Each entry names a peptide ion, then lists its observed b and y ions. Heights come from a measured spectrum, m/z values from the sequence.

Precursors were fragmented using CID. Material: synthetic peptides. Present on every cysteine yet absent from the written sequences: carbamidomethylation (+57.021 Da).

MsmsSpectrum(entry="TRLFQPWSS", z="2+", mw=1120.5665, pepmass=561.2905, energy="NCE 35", msms=[(193.0819, 40, "y2"), (258.1561, 20, "b2"), (371.2401, 30, "b3"), (372.2136, 30, "b6++"), (379.1612, 10, "y3"), (465.2532, 150, "b7++"), (476.2140, 819, "y4"), (508.7693, 769, "b8++"), (518.3085, 120, "b4"), (604.2725, 70, "y5"), (646.3671, 999, "b5"), (743.4199, 10, "b6"), (864.4250, 30, "y7"), (929.4992, 200, "b7")])

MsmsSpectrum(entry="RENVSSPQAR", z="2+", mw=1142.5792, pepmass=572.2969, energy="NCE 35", msms=[(175.1190, 229, "y1"), (246.1561, 33, "y2"), (279.6534, 16, "y5++"), (286.1510, 115, "b2"), (293.6508, 49, "b5++"), (337.1668, 33, "b6++"), (374.2146, 98, "y3"), (385.6932, 49, "b7++"), (400.1939, 360, "b3"), (429.7250, 33, "y8++"), (449.7225, 82, "b8++"), (471.2674, 491, "y4"), (485.2411, 180, "b9++"), (494.2463, 459, "y9++"), (499.2623, 180, "b4"), (586.2944, 180, "b5"), (645.3315, 410, "y6"), (673.3264, 999, "b6"), (744.3999, 360, "y7"), (770.3792, 49, "b7"), (858.4428, 328, "y8"), (898.4377, 393, "b8"), (969.4749, 737, "b9"), (987.4854, 508, "y9")])

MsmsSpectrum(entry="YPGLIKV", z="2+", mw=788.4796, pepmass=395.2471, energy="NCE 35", msms=[(118.0863, 30, "y1"), (246.1812, 80, "y2"), (261.1234, 210, "b2"), (313.7154, 999, "y6++"), (318.1448, 30, "b3"), (336.7076, 50, "b6++"), (359.2653, 100, "y3"), (431.2289, 60, "b4"), (472.3493, 50, "y4"), (529.3708, 659, "y5"), (544.3130, 150, "b5"), (626.4236, 430, "y6"), (672.4079, 170, "b6")])